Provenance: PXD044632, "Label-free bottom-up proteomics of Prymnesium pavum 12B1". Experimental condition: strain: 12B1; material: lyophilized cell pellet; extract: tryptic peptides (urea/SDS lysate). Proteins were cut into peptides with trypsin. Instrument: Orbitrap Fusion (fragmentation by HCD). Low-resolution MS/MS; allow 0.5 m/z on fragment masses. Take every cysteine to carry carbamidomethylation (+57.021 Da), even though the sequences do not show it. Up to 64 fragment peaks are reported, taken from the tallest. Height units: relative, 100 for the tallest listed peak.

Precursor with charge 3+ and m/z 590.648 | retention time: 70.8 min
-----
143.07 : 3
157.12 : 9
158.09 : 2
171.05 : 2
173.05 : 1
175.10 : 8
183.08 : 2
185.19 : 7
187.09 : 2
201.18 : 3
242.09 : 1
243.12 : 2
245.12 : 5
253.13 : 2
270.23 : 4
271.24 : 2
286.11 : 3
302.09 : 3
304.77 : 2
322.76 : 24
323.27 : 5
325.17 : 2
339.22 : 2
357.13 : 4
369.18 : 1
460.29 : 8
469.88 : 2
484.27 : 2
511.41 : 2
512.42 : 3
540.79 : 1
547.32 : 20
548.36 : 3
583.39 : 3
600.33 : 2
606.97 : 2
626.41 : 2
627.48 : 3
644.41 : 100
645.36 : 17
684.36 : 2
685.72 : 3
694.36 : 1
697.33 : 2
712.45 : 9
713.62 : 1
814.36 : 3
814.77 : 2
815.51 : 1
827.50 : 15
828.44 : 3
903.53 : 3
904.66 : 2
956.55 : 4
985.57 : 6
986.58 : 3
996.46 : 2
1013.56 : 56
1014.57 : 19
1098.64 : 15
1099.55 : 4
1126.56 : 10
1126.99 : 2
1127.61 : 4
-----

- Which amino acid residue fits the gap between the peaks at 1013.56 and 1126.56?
  With a residue mass of 113.08, leucine or isoleucine (L/I) matches the gap of 113.00.

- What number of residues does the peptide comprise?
  Peptide length = 16 residues.

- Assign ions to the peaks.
  y1 +R (175.10) | y4 +TAI (460.29) | y5 +S (547.32) | y6 +P (644.41) | y6^2+ (322.76) | b4 (512.42) | b5 +A (583.39) | b6 +E (712.45) | b7 +D (827.50) | b8 +E (956.55) | b9 +G (1013.56) | b10 +I (1126.56) | y1-H2O (157.12) | y6-H2O (626.41) | b2-NH3 (253.13) | a10 (1098.64) | y5 isotope (548.36) | y6 isotope (645.36) | b6 isotope (713.62) | b7 isotope (828.44) | b9 isotope (1014.57)

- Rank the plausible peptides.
  1. IRLEAEDEGIPSTAIR: secure

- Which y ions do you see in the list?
  y1, y4, y5 and y6.

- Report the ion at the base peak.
  m/z 644.41 is labelled y6, which refers to the last 6 residues (PSTAIR), charge 1+.